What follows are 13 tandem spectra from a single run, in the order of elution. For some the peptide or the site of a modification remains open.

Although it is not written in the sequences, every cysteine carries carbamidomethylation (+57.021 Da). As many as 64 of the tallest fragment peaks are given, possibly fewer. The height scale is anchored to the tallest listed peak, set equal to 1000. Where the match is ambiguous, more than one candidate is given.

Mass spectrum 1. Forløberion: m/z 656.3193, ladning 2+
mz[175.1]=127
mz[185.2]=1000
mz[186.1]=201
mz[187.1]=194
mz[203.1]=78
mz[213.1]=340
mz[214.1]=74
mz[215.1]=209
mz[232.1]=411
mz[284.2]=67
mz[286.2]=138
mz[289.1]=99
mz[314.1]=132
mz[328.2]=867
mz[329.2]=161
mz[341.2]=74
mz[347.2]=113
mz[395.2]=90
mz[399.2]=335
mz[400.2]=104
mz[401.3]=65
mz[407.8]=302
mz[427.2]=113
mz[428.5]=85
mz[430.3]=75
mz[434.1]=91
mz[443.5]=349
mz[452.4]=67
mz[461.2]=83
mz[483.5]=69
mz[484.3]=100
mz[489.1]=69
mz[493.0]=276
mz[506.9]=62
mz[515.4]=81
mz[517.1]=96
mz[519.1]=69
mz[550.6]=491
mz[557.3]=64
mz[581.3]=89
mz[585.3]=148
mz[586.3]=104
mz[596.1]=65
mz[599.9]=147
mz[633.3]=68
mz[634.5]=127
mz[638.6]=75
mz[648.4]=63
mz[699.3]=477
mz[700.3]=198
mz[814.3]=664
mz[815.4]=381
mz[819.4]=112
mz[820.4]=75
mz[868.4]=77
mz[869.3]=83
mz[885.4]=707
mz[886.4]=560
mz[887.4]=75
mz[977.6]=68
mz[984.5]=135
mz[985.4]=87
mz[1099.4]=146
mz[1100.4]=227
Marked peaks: 175.1 = y1 | 185.2 = a2 | 213.1 = b2 | 215.1 = y2-NH3 | 232.1 = y2 | 328.2 = b3 | 341.2 = y6-H2O++ | 347.2 = y3 | 407.8 = y7++ | 427.2 = b4 | 443.5 = y8++ | 484.3 = y4 | 493.0 = y9++ | 550.6 = y10++ | 585.3 = y5 | 599.9 = y11++ | 699.3 = y6 | 700.3 = y6 M+1 | 814.3 = y7 | 815.4 = y7 M+1 | 868.4 = y8-NH3 | 885.4 = y8 | 984.5 = y9 | 985.4 = y9 M+1 | 1099.4 = y10
Best hit: LVDVAN[Deamidated]NTHDGR
Assignment confidence: 65%
Other contenders: LVDVANN[Deamidated]THDGR, 35%
The fragments leave the site open.
Measured neutral mass: 1310.624 Da

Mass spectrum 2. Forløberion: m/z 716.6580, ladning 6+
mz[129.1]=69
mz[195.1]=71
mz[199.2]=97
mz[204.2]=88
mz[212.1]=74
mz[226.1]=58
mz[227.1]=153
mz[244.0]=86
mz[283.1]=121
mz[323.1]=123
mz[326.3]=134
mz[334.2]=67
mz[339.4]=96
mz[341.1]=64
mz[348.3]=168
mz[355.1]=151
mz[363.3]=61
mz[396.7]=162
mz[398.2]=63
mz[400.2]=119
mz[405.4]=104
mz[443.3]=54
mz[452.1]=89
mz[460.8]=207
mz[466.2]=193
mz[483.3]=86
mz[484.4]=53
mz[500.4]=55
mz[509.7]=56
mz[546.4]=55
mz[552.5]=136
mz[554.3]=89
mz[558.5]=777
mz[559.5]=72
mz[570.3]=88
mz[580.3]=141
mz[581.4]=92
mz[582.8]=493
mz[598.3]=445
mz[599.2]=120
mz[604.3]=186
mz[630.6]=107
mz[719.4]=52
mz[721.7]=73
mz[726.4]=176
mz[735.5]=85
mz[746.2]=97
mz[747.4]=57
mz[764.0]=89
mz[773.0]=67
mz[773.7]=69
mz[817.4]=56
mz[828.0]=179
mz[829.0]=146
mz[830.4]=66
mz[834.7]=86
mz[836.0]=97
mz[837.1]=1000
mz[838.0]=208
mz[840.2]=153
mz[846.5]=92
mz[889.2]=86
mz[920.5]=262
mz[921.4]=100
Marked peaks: 129.1 = y1-H2O | 204.2 = y2 | 226.1 = b2-H2O | 227.1 = b2-NH3 | 244.0 = b2 | 323.1 = y3-H2O | 341.1 = y3 | 348.3 = b6++ | 396.7 = b7++ | 398.2 = y4 | 400.2 = b3 | 460.8 = b8++ | 570.3 = a5 | 580.3 = b5-H2O | 598.3 = b5 | 599.2 = b5 M+1 | 604.3 = y11++ | 746.2 = y20+++ | 837.1 = y15++ | 840.2 = y23+++ | 889.2 = b15++ | 920.5 = b8 | 921.4 = b8 M+1
Best hit: NERPTPPQPEQQQDMPGQTEAM[Oxidation]DPRPDHGEHSYVGHGK via the M+1 peak
Assignment confidence: 50%
Other contenders: NERPTPPQPEQQQDM[Oxidation]PGQTEAMDPRPDHGEHSYVGHGK via the M+1 peak, 35%
The fragments leave the site open.
Measured neutral mass: 4293.904 Da (M+1 peak)

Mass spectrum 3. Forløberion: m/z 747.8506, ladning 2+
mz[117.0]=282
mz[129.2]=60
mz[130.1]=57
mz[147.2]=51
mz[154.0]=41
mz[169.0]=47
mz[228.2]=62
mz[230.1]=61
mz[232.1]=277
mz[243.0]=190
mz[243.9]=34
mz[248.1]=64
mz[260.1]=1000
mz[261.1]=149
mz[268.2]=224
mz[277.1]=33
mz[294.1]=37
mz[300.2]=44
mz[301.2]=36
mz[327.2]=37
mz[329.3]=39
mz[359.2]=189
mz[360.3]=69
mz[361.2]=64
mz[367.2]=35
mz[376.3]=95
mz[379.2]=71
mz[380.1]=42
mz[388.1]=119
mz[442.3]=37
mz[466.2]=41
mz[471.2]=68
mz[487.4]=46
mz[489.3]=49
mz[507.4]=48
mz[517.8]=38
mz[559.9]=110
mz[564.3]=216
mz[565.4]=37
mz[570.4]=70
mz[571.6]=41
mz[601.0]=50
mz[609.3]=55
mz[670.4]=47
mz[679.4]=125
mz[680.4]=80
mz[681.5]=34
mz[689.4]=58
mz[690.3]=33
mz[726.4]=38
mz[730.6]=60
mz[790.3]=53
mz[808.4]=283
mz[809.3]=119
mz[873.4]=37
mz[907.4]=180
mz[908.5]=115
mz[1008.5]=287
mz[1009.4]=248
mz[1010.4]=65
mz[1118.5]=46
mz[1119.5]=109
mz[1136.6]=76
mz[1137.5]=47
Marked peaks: 129.2 = y1-H2O | 147.2 = y1 | 230.1 = y2-H2O | 232.1 = a2 | 248.1 = y2 | 260.1 = b2 | 359.2 = b3 | 379.2 = y3 | 489.3 = y4-H2O | 507.4 = y4 | 559.9 = y10-H2O++ | 564.3 = y5 | 565.4 = y5 M+1 | 570.4 = b5-H2O | 670.4 = b6-NH3 | 679.4 = y6 | 790.3 = y7-H2O | 808.4 = y7 | 809.3 = y7 M+1 | 907.4 = y8 | 908.5 = y8 M+1 | 1008.5 = y9 | 1118.5 = y10-H2O | 1119.5 = y10-NH3 | 1136.6 = y10 | 1137.5 = y10 M+1
Best hit: VCVQTVEN[Deamidated]GQMTK
Assignment confidence: 99%
Intensity explained: 58%
Bond coverage: 11 of 12
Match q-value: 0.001
Measured neutral mass: 1493.687 Da

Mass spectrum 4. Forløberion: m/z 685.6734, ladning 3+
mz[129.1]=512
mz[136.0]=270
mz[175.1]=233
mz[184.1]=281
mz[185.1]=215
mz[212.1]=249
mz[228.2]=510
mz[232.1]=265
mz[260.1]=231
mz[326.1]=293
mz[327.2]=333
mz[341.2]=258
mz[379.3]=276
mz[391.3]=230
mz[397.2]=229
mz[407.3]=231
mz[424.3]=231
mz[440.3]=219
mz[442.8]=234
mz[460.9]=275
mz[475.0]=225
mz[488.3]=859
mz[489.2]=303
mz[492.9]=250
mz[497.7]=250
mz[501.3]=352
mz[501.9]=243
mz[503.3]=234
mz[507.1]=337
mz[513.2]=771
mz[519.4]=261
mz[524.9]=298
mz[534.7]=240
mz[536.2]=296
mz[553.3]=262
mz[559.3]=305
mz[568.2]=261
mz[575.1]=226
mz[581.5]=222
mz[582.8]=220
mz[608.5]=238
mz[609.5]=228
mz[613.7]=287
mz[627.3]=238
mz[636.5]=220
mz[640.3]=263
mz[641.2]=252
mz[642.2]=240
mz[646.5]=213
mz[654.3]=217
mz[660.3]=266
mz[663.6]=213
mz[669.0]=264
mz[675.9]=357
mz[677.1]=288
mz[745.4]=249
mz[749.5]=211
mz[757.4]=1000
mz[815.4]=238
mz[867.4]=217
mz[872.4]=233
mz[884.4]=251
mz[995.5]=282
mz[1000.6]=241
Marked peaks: 136.0 = Imm-Y | 175.1 = y1 | 228.2 = b2 | 379.3 = y7++ | 536.2 = y11++ or b5-NH3 | 553.3 = b5 | 559.3 = y5 | 660.3 = y6 | 757.4 = y7 | 867.4 = b8-NH3 | 872.4 = y8 | 884.4 = b8 | 1000.6 = y10
Best hit: LNPNNPYAVAGADPTQNAAR via the M+1 peak
Assignment confidence: 99%
Intensity explained: 23%
Bond coverage: 9 of 19
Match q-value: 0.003
Measured neutral mass: 2053.998 Da (M+1 peak)

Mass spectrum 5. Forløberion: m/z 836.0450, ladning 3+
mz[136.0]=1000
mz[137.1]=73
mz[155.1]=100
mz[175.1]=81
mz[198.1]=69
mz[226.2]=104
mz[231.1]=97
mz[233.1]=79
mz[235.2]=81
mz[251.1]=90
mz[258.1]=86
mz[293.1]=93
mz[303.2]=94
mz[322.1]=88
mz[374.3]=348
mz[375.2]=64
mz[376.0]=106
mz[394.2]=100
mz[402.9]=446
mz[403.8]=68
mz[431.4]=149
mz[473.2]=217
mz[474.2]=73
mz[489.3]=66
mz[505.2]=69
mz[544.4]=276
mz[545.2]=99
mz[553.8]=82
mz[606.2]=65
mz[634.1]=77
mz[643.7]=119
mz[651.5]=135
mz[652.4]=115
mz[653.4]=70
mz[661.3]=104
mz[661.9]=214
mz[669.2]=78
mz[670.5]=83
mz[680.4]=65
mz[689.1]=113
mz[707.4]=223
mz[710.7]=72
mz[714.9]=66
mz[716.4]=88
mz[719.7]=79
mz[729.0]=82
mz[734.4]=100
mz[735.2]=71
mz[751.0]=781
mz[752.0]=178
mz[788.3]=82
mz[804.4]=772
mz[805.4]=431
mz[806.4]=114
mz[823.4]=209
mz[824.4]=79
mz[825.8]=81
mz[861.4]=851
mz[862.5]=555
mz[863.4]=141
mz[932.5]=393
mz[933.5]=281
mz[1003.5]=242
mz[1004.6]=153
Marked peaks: 136.0 = Imm-Y | 175.1 = y1 | 231.1 = b2 | 303.2 = y2 | 374.3 = y3 | 375.2 = y3 M+1 | 394.2 = b3 | 402.9 = y7++ | 431.4 = y8++ | 473.2 = y4 | 474.2 = y4 M+1 | 505.2 = b4-H2O | 544.4 = y5 | 545.2 = y5 M+1 | 661.3 = b12-H2O++ | 670.5 = b12++ | 707.4 = y6 | 804.4 = y7 | 805.4 = y7 M+1 | 823.4 = b7 | 824.4 = b7 M+1 | 861.4 = y8 | 862.5 = y8 M+1 | 932.5 = y9 | 933.5 = y9 M+1 | 1003.5 = y10 | 1004.6 = y10 M+1
Best hit: ETYEQTAGDEQSYAAGPYAVAQR via the M+1 peak
Assignment confidence: 99%
Intensity explained: 64%
Bond coverage: 14 of 22
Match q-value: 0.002
Measured neutral mass: 2505.113 Da (M+1 peak)

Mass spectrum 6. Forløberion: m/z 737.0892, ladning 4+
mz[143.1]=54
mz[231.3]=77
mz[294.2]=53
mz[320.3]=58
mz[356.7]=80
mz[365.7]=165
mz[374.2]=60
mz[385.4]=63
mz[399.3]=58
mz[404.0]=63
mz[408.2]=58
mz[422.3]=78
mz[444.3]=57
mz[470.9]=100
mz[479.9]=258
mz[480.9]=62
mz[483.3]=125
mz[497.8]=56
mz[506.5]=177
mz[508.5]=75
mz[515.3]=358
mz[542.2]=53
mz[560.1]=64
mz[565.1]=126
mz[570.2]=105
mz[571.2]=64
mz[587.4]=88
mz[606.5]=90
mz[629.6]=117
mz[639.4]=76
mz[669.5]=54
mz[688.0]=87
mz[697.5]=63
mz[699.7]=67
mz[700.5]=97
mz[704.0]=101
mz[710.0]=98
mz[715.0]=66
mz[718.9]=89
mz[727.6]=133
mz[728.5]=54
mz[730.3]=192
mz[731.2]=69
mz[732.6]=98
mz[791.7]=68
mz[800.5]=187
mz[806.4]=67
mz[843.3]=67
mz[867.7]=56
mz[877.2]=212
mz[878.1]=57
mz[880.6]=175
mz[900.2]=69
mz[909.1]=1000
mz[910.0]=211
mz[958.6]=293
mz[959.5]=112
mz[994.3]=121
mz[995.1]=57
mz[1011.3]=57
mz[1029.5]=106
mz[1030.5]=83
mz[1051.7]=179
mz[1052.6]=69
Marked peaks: 365.7 = b7++ | 374.2 = y3 | 422.3 = b8++ | 479.9 = b9++ | 483.3 = b5 | 515.3 = b10++ | 565.1 = b11++ | 570.2 = b6 | 587.4 = y17+++ | 606.5 = y18+++ | 629.6 = y12++ | 700.5 = y14++ | 730.3 = b7 | 731.2 = b7 M+1 | 732.6 = p-H2O++++ | 800.5 = y16++ | 806.4 = y7 | 843.3 = b8 | 880.6 = y17++ | 909.1 = y18++ | 958.6 = y19++ | 994.3 = y20++ | 1029.5 = b10 | 1030.5 = b10 M+1 | 1051.7 = y21++
Best hit: GRGPDSCIDAVGCEAAAHGAADAVM[Oxidation]DKVK via the M+1 peak
Assignment confidence: 99%
Intensity explained: 58%
Bond coverage: 13 of 28
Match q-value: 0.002
Measured neutral mass: 2944.328 Da (M+1 peak)

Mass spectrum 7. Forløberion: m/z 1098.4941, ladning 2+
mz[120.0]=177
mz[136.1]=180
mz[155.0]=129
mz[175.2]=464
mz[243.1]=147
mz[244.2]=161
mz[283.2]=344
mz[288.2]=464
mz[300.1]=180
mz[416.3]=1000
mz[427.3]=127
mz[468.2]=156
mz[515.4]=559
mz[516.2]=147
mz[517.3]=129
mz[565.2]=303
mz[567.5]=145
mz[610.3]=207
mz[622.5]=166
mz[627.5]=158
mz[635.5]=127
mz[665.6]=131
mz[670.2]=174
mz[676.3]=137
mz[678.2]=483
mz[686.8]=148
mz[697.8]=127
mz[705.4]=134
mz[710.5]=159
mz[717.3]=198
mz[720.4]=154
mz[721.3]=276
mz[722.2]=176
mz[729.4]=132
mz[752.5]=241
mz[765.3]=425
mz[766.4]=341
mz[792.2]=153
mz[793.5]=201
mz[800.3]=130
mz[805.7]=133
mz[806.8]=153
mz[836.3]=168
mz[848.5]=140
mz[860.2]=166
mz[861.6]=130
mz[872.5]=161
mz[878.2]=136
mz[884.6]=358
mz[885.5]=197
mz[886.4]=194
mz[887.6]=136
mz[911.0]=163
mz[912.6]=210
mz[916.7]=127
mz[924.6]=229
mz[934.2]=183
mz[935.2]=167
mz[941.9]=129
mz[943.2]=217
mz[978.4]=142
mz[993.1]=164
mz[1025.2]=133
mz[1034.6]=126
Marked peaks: 136.1 = Imm-Y | 175.2 = y1 | 283.2 = a2 | 288.2 = y2 | 416.3 = y3 | 468.2 = a5 | 515.4 = y4 | 516.2 = y4 M+1 | 610.3 = b6 | 678.2 = y5 | 710.5 = a7 | 720.4 = b7-H2O | 721.3 = b7-NH3 | 729.4 = y13++ | 765.3 = y6 | 793.5 = y14++ | 912.6 = y7 | 924.6 = b9 | 943.2 = y18++
Best hit: FYGGANQADSSGQM[Oxidation]SYVQIR via the M+1 peak
Assignment confidence: 95%
Intensity explained: 45%
Bond coverage: 11 of 19
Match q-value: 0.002
Measured neutral mass: 2194.974 Da (M+1 peak)

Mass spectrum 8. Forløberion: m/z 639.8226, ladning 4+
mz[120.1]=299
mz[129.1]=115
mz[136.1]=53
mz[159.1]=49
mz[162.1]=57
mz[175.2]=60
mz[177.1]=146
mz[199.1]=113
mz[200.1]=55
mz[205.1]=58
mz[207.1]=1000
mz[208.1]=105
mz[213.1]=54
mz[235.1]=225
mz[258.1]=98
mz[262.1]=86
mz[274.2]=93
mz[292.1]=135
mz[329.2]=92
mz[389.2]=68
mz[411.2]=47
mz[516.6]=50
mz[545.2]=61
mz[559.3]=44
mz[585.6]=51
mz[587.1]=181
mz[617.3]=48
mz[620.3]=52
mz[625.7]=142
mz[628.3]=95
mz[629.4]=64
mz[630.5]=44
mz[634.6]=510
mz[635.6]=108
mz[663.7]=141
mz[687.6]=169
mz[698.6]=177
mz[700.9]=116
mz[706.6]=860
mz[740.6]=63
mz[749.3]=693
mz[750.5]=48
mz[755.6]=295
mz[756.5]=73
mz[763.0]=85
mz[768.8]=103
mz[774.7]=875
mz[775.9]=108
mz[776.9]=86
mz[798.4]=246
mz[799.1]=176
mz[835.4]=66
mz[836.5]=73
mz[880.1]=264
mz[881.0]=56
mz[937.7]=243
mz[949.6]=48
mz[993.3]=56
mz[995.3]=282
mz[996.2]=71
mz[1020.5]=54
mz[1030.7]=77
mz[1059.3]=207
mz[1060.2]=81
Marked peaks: 120.1 = Imm-F | 136.1 = Imm-Y | 175.2 = y1 | 207.1 = a2 | 235.1 = b2 | 274.2 = b3-H2O | 292.1 = b3 | 411.2 = a4 | 587.1 = y14+++ | 634.6 = y10++ | 663.7 = y16+++ | 687.6 = y17+++ | 698.6 = y11++ | 706.6 = y18+++ | 749.3 = y12++ | 755.6 = y19+++ | 774.7 = y20+++ | 798.4 = y13++ | 835.4 = b15++ | 880.1 = y14++ | 937.7 = y15++ | 995.3 = y16++ | 1030.7 = y17++ | 1059.3 = y18++ or b10
Best hit: SFGFGADDYVTKPFHREELIAR via the M+1 peak
Assignment confidence: 99%
Intensity explained: 70%
Bond coverage: 13 of 21
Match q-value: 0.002
Measured neutral mass: 2555.261 Da (M+1 peak)

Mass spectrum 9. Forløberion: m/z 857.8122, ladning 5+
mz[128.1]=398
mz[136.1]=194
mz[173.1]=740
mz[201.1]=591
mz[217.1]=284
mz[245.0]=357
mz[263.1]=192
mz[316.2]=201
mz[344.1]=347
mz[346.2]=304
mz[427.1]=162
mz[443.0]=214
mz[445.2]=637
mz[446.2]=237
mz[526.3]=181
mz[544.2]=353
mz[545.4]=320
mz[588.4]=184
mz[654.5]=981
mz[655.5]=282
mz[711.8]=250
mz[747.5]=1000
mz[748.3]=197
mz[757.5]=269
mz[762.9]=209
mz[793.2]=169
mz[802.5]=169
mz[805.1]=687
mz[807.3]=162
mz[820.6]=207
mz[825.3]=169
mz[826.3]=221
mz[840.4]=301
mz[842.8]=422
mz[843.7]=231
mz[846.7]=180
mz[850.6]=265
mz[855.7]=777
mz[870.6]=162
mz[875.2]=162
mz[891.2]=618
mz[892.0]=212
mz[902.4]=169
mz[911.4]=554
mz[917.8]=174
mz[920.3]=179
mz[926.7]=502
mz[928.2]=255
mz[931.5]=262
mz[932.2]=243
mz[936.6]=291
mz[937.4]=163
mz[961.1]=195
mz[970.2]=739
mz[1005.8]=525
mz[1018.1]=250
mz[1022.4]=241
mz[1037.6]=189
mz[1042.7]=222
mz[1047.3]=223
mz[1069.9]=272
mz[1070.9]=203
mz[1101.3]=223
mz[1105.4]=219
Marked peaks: 136.1 = Imm-Y | 173.1 = a2 | 201.1 = b2 | 316.2 = b3 | 427.1 = b4-H2O | 445.2 = b4 | 446.2 = b4 M+1 | 544.2 = b5 | 654.5 = y11++ | 711.8 = y12++ | 747.5 = y13++ | 805.1 = y14++ | 855.7 = y15++ | 891.2 = y16++ | 926.7 = y17++ | 970.2 = y18++ | 1005.8 = y19++ | 1037.6 = y9 | 1069.9 = y20++ or y29+++ | 1105.4 = y21++
Best hit: VTDEVVYLSAM[Oxidation]EEQKHTVAQASAATDADNRFTEDLVSAR via the M+1 peak
Assignment confidence: 55%
Other contenders: VTDEVVYLSAM[Oxidation]EEQKHTVAQ[Deamidated]ASAATDADNRFTEDLVSAR, 35%; VTDEVVYLSAM[Oxidation]EEQ[Deamidated]KHTVAQASAATDADNRFTEDLVSAR, 5%
Deamidation and a 13C precursor both add about 1 Da.
Measured neutral mass: 4284.025 Da (M+1 peak)

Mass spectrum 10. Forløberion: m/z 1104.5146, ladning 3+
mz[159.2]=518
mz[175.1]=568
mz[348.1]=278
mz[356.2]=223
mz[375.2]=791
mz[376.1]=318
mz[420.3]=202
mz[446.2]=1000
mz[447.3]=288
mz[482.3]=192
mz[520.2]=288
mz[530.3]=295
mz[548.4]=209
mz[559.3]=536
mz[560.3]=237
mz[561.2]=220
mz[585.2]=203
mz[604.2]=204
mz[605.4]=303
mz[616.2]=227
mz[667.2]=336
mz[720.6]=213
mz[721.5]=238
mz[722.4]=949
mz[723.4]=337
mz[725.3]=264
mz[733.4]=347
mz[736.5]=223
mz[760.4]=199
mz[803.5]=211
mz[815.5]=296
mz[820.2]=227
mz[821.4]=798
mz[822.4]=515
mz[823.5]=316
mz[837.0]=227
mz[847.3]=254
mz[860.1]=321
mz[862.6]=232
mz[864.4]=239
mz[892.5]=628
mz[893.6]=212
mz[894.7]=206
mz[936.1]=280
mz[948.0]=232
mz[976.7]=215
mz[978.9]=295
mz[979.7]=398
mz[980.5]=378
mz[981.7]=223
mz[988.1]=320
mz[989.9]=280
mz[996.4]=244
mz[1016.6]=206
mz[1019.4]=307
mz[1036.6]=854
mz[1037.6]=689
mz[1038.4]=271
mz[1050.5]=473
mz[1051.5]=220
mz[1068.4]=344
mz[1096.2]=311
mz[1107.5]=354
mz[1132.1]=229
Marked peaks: 159.2 = Imm-W | 175.1 = y1 | 348.1 = b3 | 375.2 = y3 | 446.2 = y4 | 447.3 = y4 M+1 | 530.3 = b5-H2O | 548.4 = b5 | 559.3 = y5 | 560.3 = y5 M+1 | 605.4 = b6 | 722.4 = y6 | 723.4 = y6 M+1 | 803.5 = y7-H2O or b8-H2O | 821.4 = b8 or y7 | 862.6 = y18++ | 892.5 = y8 | 893.6 = y8 M+1 | 978.9 = b21-H2O++ | 988.1 = b21++ | 1036.6 = y10 | 1037.6 = y10 M+1 | 1050.5 = b10 | 1051.5 = b10 M+1 | 1107.5 = y11
Best hit: VTM[Oxidation]SLGDTNDPPAAGSGGSWGAASAGSAVYLAAER via the M+1 peak
Assignment confidence: 90%
Intensity explained: 53%
Bond coverage: 14 of 34
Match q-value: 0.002
Measured neutral mass: 3310.522 Da (M+1 peak)

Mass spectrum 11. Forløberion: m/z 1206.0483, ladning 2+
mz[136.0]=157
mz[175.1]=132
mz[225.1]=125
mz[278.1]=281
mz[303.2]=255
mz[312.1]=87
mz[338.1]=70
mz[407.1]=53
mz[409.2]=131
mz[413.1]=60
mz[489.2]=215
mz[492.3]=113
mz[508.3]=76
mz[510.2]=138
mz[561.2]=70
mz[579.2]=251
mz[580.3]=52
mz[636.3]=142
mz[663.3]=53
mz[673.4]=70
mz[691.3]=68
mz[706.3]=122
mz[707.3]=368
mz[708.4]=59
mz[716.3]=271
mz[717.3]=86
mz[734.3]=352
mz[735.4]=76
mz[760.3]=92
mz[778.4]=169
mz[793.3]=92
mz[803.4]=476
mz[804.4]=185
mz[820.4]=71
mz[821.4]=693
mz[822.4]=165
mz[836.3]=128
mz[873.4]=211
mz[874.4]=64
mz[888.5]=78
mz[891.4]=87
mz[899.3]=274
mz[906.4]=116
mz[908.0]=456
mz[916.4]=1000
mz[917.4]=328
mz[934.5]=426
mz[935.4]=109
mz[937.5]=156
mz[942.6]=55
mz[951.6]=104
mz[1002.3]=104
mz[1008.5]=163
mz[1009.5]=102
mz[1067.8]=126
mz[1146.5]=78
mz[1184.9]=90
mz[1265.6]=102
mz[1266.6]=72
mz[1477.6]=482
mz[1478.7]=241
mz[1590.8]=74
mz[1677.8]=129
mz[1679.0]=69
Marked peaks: 136.0 = Imm-Y | 175.1 = y1 | 278.1 = b2 | 303.2 = y2 | 409.2 = b3 | 489.2 = y4 | 492.3 = b4-H2O | 510.2 = b4 | 579.2 = b5-H2O | 636.3 = y5 | 691.3 = y13++ | 706.3 = a6 | 707.3 = y6 | 708.4 = y6 M+1 | 716.3 = b6-H2O | 717.3 = b6-H2O M+1 | 734.3 = b6 | 735.4 = b6 M+1 | 793.3 = a7 | 803.4 = b7-H2O | 804.4 = b7-H2O M+1 | 821.4 = b7 | 822.4 = b7 M+1 | 836.3 = y7 | 888.5 = b17++ | 906.4 = a8 | 908.0 = y17++ | 916.4 = b8-H2O | 917.4 = b8-H2O M+1 | 934.5 = b8 | 935.4 = b8 M+1 | 937.5 = y8 | 942.6 = y18-H2O++ | 951.6 = y18++ | 1002.3 = y19++ | 1008.5 = y9 | 1009.5 = y9 M+1 | 1067.8 = y20++ | 1146.5 = b10 | 1265.6 = y12 | 1266.6 = y12 M+1 | 1477.6 = y14 | 1478.7 = y14 M+1 | 1590.8 = y15 | 1677.8 = y16
Best hit: [Carbamyl]-AYMTSHSIPDGSIATEAFGEQR
Assignment confidence: 90%
Intensity explained: 84%
Bond coverage: 17 of 21
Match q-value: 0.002
Measured neutral mass: 2410.082 Da

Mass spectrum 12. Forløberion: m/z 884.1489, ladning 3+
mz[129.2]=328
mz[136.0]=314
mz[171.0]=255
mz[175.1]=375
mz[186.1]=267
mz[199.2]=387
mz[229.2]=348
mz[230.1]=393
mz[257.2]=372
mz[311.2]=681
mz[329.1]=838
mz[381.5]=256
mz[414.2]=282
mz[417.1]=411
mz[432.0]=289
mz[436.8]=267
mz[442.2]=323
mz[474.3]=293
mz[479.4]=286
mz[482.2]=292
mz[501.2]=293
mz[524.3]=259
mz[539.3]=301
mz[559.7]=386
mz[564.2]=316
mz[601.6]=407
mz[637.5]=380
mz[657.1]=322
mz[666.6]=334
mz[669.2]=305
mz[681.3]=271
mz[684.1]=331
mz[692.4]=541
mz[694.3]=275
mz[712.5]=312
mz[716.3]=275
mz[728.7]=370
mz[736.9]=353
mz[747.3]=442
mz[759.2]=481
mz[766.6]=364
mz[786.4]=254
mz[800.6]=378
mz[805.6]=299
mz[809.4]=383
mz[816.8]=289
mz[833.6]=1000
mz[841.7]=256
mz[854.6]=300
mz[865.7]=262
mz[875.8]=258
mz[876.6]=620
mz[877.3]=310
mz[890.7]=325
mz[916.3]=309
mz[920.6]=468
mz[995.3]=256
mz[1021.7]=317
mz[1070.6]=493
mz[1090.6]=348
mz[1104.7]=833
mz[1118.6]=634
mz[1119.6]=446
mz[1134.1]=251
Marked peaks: 136.0 = Imm-Y | 175.1 = y1 | 329.1 = b3 | 442.2 = b4 | 539.3 = b5 | 637.5 = y5 | 666.6 = b14++ | 759.2 = y14++ | 766.6 = b16++ | 833.6 = y7 | 865.7 = b18++ | 920.6 = y8 | 1021.7 = y9 | 1104.7 = y22++ | 1118.6 = y10 | 1119.6 = y10 M+1
Best hit: LSQLPPLAGGAQPTLSPTSPVGEIYR via the M+1 peak
Assignment confidence: 90%
Intensity explained: 32%
Bond coverage: 11 of 25
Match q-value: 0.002
Measured neutral mass: 2649.425 Da (M+1 peak)

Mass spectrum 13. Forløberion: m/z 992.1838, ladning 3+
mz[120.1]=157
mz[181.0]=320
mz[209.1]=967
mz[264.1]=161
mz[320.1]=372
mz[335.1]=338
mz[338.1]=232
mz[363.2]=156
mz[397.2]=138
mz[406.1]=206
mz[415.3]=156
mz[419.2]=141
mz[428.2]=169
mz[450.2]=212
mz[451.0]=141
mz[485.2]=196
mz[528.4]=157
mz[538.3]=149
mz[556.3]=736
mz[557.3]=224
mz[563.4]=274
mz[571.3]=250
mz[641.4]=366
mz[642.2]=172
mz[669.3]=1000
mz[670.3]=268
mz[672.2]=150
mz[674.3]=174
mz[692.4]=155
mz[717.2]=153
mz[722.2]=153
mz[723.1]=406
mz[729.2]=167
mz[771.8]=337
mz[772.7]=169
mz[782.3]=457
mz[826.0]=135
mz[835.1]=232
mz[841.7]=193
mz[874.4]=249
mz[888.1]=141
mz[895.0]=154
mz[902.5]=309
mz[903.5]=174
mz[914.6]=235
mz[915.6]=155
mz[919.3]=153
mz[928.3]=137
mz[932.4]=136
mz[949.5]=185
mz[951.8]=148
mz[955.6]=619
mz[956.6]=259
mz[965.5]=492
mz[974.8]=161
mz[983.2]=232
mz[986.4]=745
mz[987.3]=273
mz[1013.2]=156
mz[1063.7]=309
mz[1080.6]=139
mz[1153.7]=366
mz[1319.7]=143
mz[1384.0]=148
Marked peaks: 120.1 = Imm-F | 181.0 = a2 | 209.1 = b2 | 320.1 = b3-H2O | 335.1 = b6++ | 338.1 = b3 | 363.2 = y3 | 419.2 = b8++ | 450.2 = y4 | 485.2 = b4 | 538.3 = b5-H2O | 556.3 = b5 | 557.3 = b5 M+1 | 669.3 = b6 | 670.3 = b6 M+1 | 674.3 = y6-H2O | 692.4 = y6 | 717.2 = y12++ | 722.2 = b14++ | 771.8 = b15++ | 826.0 = y14-H2O++ | 835.1 = y14++ | 902.5 = y8 | 903.5 = y8 M+1 | 955.6 = y17++ | 986.4 = p-H2O+++ | 1013.2 = y18++ | 1153.7 = y21++ | 1319.7 = y11 | 1384.0 = y25++
Best hit: HAEFAIPALDAGIHVLCEKPLE[Methyl]VSSEK
Assignment confidence: 60%
Other contenders: HAEFAIPALDAGIHVLCEKPLEVSSE[Methyl]K, 10%
The fragments leave the site open.
Measured neutral mass: 2973.530 Da

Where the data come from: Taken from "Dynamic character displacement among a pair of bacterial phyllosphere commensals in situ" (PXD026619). The study's record names Rhizobium sp. Leaf68 and Sphingomonas sp. Leaf257. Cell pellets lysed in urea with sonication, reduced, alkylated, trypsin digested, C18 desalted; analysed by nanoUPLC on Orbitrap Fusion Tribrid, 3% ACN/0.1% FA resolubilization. The digesting enzyme was trypsin. Acquisition details: instrument Orbitrap Fusion, fragmentation HCD. Fragments were measured at unit resolution, so match them within 0.5 m/z.